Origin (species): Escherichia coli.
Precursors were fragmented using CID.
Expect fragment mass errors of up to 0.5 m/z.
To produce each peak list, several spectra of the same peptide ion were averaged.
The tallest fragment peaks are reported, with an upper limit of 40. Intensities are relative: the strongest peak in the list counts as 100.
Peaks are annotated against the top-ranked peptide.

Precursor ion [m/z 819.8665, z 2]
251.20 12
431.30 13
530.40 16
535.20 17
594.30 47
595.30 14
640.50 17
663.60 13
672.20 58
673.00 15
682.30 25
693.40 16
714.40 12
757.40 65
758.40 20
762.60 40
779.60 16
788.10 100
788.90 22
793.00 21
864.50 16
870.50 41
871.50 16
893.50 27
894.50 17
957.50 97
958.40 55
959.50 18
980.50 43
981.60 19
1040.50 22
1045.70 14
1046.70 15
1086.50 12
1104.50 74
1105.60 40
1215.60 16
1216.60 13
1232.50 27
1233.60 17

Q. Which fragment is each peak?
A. 431.30 y3+ +M(ox)HK | 594.30 y4+ +Y | 757.40 y5+ +Y | 870.50 y6+ +L | 957.50 y7+ +S | 1104.50 y8+ +F | 1232.50 y9+ +Q | 762.60 y11++ +YQ | 535.20 b4+ | 682.30 b5+ +F | 1086.50 y8-H2O+ | 1215.60 y9-NH3+ | 864.50 b7-H2O+ | 251.20 a2+ | 595.30 y4+ M+1 | 758.40 y5+ M+1 | 871.50 y6+ M+1 | 958.40 y7+ M+1 | 1105.60 y8+ M+1 | 1216.60 y9-NH3+ M+1 | 1233.60 y9+ M+1

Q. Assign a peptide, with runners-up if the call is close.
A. DYQQFSLYYM(ox)HK [high, 99%]

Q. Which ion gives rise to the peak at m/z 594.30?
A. The signal at m/z 594.30 corresponds to y4+, namely the last 4 residues (YMHK), charge 1+.